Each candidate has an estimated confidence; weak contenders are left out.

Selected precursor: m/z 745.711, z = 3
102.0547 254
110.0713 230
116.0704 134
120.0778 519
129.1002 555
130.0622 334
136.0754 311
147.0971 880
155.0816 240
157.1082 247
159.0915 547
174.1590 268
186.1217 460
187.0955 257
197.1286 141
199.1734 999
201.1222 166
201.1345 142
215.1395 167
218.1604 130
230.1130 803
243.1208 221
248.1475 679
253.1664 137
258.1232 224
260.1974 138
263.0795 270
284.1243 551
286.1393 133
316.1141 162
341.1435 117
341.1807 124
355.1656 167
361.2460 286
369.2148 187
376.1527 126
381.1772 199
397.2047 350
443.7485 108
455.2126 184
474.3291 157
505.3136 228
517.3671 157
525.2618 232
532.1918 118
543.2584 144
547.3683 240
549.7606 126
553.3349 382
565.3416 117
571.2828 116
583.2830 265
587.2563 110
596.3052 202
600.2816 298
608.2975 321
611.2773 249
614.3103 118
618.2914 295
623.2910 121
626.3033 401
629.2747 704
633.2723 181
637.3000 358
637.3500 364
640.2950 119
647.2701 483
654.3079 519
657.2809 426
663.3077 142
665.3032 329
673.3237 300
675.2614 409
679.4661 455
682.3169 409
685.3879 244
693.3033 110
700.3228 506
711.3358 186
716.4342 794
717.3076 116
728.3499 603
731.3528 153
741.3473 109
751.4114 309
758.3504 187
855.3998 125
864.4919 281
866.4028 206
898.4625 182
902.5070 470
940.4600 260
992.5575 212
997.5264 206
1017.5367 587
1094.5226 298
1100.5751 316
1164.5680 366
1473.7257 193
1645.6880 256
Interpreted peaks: 716.4342 y7+ | 1017.5367 y9+ | 159.0915 imm W | 902.5070 y8+ | 1164.5680 y10+ | 1100.5751 y10-CH4SO+ | 361.2460 y3+ | 940.4600 b9-H2O+ | 102.0547 imm E | 758.3504 b7+ | 474.3291 y4+ | 116.0704 y2-NH3++
Ranking:
  LLSEGEEVTLM(+15.99)DWGNAIITK	strong, 90%
Backbone bonds with an ion: 7 of 19
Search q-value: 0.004
Neutral mass: 2234.111 Da
Residues whose order the peaks leave open: L1-E7, V8-L10, G14-A16, I18-K20

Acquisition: Enzymatic digestion was performed using trypsin.